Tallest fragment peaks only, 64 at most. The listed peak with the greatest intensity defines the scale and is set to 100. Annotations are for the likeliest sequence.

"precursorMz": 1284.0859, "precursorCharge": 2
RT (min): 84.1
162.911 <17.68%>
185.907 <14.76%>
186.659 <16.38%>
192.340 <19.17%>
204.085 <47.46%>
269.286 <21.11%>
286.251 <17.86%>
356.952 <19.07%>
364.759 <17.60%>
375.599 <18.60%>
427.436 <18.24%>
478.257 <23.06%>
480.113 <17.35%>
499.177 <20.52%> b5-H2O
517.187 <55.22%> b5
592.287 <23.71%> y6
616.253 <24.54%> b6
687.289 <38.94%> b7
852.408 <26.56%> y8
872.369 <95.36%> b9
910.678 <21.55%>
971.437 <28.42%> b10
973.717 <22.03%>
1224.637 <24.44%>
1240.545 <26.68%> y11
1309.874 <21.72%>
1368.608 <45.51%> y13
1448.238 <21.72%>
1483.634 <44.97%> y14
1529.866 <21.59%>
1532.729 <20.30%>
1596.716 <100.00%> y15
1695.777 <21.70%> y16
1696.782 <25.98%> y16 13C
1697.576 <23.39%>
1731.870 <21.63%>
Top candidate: (+57.02)-AEGSDVANAVLDGADC(+57.02)IM(+15.99)LSGETAK [0.40]

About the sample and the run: Sample from Homo sapiens. Cleaved with trypsin. Fragment spectra were generated by HCD and measured on Orbitrap Fusion Lumos.